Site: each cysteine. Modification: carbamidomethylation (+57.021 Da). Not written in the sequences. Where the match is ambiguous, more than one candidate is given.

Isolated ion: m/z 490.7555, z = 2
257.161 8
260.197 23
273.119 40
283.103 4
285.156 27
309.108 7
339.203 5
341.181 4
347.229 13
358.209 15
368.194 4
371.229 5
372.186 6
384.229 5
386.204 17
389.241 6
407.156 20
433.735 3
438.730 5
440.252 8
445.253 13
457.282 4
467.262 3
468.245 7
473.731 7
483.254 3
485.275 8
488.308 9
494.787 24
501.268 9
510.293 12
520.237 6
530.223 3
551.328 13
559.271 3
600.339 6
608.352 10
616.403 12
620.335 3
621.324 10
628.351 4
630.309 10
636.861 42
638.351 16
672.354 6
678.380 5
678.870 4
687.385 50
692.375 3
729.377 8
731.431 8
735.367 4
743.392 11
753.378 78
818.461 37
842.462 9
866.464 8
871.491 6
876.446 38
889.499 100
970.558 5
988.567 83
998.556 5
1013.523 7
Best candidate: NLDQYISK 0.98
Mods: none
Monoisotopic mass: 979.4975 Da
Error: -1.0 ppm
Intensity explained: 16%
Bond coverage: 5 of 7
Source protein: Small ribosomal subunit protein bS1 (rpsA, Q1D5U8)
Residues: 159-166
Organism: Myxococcus xanthus
Neutral mass: 979.496 Da
Order not shown by the fragments: I6-K8
Fragment annotation: 347.229 [y3], 433.735 [y7++], 510.293 [y4], 620.335 [y5-H2O], 621.324 [y5-NH3], 638.351 [y5], 735.367 [y6-H2O], 753.378 [y6], 866.464 [y7]
Probable co-eluting peptide: VTGNIVASDKVELK, charge 3, m/z 491.61; its peaks: 260.197 [y2], 372.186 [b4], 389.241 [y3], 485.275 [b5], 488.308 [y4], 616.403 [y5], 731.431 [y6], 818.461 [y7], 889.499 [y8], 988.567 [y9]

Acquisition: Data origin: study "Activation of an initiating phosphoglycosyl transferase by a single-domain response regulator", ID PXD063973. The sample was obtained from Myxococcus xanthus DK 1622. Experimental condition: strain: DK1622 background; material: cells. enzyme=trypsin. The instrument in this experiment was Orbitrap Exploris 480; ions were fragmented by HCD.